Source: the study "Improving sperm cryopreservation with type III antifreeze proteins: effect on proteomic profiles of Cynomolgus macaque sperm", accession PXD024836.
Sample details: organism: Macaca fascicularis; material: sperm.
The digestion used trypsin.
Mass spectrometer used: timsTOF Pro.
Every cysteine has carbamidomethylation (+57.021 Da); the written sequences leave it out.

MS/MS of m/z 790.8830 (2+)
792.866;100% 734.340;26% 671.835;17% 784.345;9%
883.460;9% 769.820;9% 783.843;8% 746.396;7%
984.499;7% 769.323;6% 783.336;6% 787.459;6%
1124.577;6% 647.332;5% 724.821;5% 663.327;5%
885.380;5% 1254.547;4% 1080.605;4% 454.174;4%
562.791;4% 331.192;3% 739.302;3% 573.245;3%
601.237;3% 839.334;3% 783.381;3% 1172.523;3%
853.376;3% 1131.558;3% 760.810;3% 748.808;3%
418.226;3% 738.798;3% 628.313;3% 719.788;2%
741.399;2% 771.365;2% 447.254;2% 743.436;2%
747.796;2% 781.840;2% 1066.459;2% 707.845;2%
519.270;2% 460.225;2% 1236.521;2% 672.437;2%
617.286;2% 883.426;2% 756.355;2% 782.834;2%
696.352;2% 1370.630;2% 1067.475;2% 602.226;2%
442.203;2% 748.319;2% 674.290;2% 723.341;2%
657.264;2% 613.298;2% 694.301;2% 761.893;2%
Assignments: 784.35 y6; 885.38 y7 +T; 1172.52 y10 +SSI; 1370.63 y12 +PT; 734.34 y13(2+) +P; 519.27 y4-H2O; 1067.48 y9-H2O
ID: IPPTSSITSCFQSR
Match confidence: 90%
Runners-up: none found
Mods: only the fixed ones
Monoisotopic mass: 1579.7664 Da
Share of listed intensity explained: 14%
Bonds covered: 5 of 13
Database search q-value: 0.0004
Precursor neutral mass: 1579.751 Da